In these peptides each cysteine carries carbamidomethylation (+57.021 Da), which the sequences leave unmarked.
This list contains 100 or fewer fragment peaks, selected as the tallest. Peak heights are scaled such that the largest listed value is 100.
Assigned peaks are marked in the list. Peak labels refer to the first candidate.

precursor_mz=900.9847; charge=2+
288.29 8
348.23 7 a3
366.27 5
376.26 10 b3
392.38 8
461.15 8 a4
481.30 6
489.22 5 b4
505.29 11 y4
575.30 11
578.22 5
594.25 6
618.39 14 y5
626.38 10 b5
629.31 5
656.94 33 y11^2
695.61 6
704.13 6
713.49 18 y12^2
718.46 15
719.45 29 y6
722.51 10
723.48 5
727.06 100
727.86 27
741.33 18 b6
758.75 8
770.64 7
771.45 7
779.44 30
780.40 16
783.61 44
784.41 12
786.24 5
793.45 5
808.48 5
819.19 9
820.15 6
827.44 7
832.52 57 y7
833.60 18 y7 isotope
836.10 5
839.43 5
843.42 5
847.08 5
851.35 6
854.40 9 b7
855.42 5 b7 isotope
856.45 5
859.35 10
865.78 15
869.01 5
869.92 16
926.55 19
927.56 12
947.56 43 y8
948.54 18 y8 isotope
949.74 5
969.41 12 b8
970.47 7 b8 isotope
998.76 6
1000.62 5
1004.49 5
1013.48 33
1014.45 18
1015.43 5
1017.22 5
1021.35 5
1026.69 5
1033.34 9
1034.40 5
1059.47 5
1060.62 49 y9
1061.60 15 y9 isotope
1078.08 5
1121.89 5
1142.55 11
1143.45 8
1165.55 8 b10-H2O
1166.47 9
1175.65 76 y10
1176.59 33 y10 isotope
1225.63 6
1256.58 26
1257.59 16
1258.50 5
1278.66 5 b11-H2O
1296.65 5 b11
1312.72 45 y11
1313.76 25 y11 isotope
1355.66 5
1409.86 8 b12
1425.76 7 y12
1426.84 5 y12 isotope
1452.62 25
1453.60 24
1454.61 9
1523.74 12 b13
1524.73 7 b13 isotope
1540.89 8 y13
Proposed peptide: YPDIHDLDLTLLNPR[Label:13C(6)] (99%)
Chemical formula: C75[13C]6H127N21O25 | Calculated monoisotopic mass: 1799.9513 Da | Cleavages seen: 12 of 14 | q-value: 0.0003 | Protein match: H(+)/Cl(-) exchange transporter 6 (CLCN6, P51797) | Position in protein: 784-798 | Neutral mass: 1799.955 Da | Order taken from the database: Y1-P2, P14-R15

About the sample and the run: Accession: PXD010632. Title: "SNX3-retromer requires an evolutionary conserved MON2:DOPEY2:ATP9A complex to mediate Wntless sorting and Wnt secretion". Source organism: Homo sapiens. Experimental condition: strain: RPE-1; material: cell lysate; extract: GFP nanotrap immunoprecipitation; silac channels: GFP (light), GFP-SNX3 (medium), GFP-SNX12 (heavy). The digest was prepared with trypsin. These are CID spectra acquired on LTQ Orbitrap Velos. MS2 resolution: low (0.5 m/z tolerance).